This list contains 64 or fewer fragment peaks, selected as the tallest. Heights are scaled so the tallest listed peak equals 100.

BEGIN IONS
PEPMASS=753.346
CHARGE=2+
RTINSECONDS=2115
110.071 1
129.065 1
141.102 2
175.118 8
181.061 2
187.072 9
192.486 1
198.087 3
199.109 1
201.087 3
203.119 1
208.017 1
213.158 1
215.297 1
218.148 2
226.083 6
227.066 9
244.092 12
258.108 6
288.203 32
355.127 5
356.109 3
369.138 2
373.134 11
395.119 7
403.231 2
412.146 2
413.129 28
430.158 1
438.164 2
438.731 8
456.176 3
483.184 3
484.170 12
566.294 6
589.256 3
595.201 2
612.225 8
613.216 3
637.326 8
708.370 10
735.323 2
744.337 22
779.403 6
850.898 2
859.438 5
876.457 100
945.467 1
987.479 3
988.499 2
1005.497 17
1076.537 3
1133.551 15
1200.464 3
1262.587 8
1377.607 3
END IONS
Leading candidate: QDEGAEPAAAYDLR
How sure: 99%
Elemental formula: C63H96N18O25 | Theoretical neutral mass: 1504.6794 Da | Explained intensity: 90% | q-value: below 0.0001 | From protein: Putative cytochrome c-type biogenesis protein, CycH (Pden_0511, A1AZC9) | Organism: Paracoccus denitrificans | Measured neutral mass: 1504.677 Da | Order taken from the database: none
Fragment matches:
mz,ion
175.12,y1
288.20,y2
403.23,y3
566.29,y4
637.33,y5
708.37,y6
779.40,y7
876.46,y8
438.73,y8^2
1005.50,y9
1076.54,y10
1133.55,y11
1262.59,y12
1377.61,y13
244.09,b2
373.13,b3
430.16,b4
859.44,y8-NH3
987.48,y9-H2O
226.08,b2-H2O
227.07,b2-NH3
355.13,b3-H2O
356.11,b3-NH3
412.15,b4-H2O
413.13,b4-NH3
483.18,b5-H2O
484.17,b5-NH3
612.23,b6-H2O
613.22,b6-NH3
1200.46,b12-H2O
744.34,p-H2O^2
129.07,internal-GA
187.07,internal-EG
201.09,internal-AE
258.11,internal-EGA

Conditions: Organism of origin: Paracoccus denitrificans SD1. The study asks which enzymes let Paracoccus denitrificans grow on the PET monomer ethylene glycol. Label-free whole-cell proteomics compared cells grown on ethylene glycol with cells grown on glyoxylate, and also profiled laboratory-evolved strains grown on ethylene glycol. Sample details: material: cells. The peptides come from proteins digested with trypsin. Fragment spectra were generated by HCD and measured on Orbitrap Exploris 480.